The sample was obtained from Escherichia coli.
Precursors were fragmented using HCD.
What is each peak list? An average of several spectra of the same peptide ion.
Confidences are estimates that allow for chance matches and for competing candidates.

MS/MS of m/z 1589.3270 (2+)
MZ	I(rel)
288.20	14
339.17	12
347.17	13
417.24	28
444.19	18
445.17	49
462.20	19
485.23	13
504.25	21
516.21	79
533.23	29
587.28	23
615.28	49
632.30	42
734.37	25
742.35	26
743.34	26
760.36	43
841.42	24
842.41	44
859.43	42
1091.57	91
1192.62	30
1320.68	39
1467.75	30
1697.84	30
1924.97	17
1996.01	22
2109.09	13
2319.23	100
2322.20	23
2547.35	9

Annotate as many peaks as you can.
- y_2, 288.20
- y_3, 417.24
- y_6, 734.37
- y_9, 1091.57
- y_10, 1192.62
- y_12, 1320.68
- y_13, 1467.75
- y_15, 1697.84
- y_17, 1924.97
- y_18, 1996.01
- y_19, 2109.09
- y_21, 2319.23
- b_3, 347.17
- b_4, 462.20
- b_5, 533.23
- b_6, 632.30
- b_7, 760.36
- b_8, 859.43
- b_4-18, 444.19
- b_4-17, 445.17
- b_5-17, 516.21
- b_6-17, 615.28
- b_7-18, 742.35
- b_7-17, 743.34
- b_8-18, 841.42
- b_8-17, 842.41

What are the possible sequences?
QFADAVQVPILANITEFGATPLFTTDELR (0.99)

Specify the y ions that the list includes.
y2, y3, y6, y9, y10, y12, y13, y15, y17, y18, y19 and y21.